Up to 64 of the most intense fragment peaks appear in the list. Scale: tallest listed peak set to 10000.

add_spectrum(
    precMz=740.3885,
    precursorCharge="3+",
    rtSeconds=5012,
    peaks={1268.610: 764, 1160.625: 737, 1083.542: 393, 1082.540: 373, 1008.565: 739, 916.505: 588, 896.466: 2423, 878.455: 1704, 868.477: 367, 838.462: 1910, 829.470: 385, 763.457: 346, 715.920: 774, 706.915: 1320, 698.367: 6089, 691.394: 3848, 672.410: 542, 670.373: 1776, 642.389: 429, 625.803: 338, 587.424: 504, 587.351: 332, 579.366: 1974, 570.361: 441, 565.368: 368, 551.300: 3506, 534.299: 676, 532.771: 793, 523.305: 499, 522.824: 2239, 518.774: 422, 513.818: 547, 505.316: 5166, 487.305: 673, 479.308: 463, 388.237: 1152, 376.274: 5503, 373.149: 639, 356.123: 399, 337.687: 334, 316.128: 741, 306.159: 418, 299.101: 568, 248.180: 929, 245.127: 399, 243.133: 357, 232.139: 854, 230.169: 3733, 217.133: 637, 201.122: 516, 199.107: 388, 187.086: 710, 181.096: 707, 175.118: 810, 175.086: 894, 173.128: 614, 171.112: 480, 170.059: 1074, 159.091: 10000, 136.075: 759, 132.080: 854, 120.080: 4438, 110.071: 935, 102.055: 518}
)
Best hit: [+229.1629]-GTYFPTWEGLFWEK[+229.1629]
Estimated confidence: confident, 99%
Formula: C104[13C]8H153N19[15N]2O26 | Calculated mass: 2218.1505 Da | Intensity explained: 72% | Bond coverage: 11 of 13 | Precursor neutral mass: 2218.144 Da
Fragment assignments: y1 376.274, y2 505.316, y3 691.394, y4 838.462, y6 1008.565, b2 388.237, b3 551.300, b4 698.367, b6 896.466, b7 1082.540, b9 1268.610, y2-H2O 487.305, y3-NH3 2+ 337.687, b6-H2O 878.455, a3 523.305, a4 670.373, a6 868.477, int GL 171.112, int PT-H2O 181.096, int PT 199.107, int FP-CO 217.133, int FP 245.127, int WE 316.128, int WEG 373.149, Imm-E 102.055, Imm-F 120.080, Imm-Y 136.075, Imm-W 159.091, whole tag 230.169, b7 iso1 1083.542

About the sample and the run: The sample was taken from Mus musculus. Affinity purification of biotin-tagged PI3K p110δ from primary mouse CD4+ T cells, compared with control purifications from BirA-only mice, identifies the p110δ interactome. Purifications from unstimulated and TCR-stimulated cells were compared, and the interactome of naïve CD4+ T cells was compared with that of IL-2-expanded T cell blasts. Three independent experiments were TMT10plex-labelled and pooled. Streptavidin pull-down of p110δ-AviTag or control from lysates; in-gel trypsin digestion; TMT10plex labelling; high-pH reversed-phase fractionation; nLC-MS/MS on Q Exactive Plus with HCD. Experimental condition: material: CD4+ T cell blasts; extract: streptavidin affinity purification; mixed: p110δ-AviTag vs control pull-down, unstimulated vs TCR-stimulated. The sample was digested using trypsin. The spectra come from Q Exactive Plus, and fragmentation was by HCD.